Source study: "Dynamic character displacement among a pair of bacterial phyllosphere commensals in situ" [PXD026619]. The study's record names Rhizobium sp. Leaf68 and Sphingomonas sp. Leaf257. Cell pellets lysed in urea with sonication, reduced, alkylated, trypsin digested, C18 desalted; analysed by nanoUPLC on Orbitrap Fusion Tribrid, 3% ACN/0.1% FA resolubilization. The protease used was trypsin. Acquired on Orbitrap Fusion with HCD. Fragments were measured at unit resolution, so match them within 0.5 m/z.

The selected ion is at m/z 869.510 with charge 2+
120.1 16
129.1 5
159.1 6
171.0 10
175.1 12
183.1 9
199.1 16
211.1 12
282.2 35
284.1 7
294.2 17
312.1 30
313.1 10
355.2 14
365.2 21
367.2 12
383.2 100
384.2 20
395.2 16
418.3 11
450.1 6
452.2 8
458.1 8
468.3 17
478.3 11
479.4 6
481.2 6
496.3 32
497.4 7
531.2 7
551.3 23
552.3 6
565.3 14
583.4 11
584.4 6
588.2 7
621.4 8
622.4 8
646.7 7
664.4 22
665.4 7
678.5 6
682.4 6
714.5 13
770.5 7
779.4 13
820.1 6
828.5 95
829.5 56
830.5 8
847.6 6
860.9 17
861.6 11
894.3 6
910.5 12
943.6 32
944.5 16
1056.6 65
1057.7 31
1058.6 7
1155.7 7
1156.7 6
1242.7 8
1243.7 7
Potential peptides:
- TPIAISVLDPTVLKDR	low
- TPIAISVIDPTVLKDR	low
Leucine and isoleucine cannot be told apart here.
Neutral mass: 1737.005 Da
Fragment matches for the first candidate:
171.0	a2
175.1	y1
199.1	b2
284.1	a3
294.2	b3-18
312.1	b3
355.2	a4
365.2	b4-18
383.2	b4
384.2	b4 isotope
418.3	y3
468.3	a5
478.3	b5-18
496.3	b5
497.4	b5 isotope
531.2	y4
565.3	b6-18
583.4	b6
584.4	b6 isotope
664.4	b7-18
678.5	y12^2
682.4	b7
770.5	y14^2
828.5	y7
829.5	y7 isotope
910.5	b9
943.6	y8
944.5	y8 isotope
1056.6	y9
1057.7	y9 isotope
1155.7	y10
1156.7	y10 isotope
1242.7	y11
1243.7	y11 isotope